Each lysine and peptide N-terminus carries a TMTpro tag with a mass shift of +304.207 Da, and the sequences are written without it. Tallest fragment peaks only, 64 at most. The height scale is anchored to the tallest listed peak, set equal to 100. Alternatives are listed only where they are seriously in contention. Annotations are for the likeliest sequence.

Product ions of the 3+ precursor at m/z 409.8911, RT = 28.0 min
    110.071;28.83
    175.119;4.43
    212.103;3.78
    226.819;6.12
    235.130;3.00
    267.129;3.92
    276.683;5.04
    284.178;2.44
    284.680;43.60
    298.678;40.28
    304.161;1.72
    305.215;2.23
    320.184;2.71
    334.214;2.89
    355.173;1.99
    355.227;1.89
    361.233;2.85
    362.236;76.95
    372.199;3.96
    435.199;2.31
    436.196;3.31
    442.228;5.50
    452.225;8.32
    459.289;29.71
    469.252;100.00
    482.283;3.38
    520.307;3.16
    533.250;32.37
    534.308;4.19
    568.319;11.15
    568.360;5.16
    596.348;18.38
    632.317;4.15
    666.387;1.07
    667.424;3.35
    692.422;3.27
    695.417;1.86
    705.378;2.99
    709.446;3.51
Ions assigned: 175.119 = y1, 436.196 = y3, 533.250 = y4, 267.129 = y4++, 632.317 = y5, 362.236 = b1, 459.289 = b2, 596.348 = b3, 298.678 = b3++, 695.417 = b4, 372.199 = y3-CH4SO, 469.252 = y4-CH4SO, 235.130 = y4-CH4SO++, 568.319 = y5-CH4SO, 705.378 = y6-CH4SO, 667.424 = a4, 212.103 = internal-PN, 110.071 = H immonium, 305.215 = whole tag
Likeliest peptide: GPHVPNM(ox)R
Estimated confidence: high
Elemental formula: C46[13C]7H87N15[15N]2O14S
Theoretical neutral mass: 1226.6515 Da
Precursor error: +0.0 ppm
Intensity explained: 77%
Cleavages seen: 6 of 7
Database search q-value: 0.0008
Precursor neutral mass: 1226.651 Da
Order taken from the database: N6-M7

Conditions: For digestion, trypsin was used. The instrument was Orbitrap Fusion Lumos.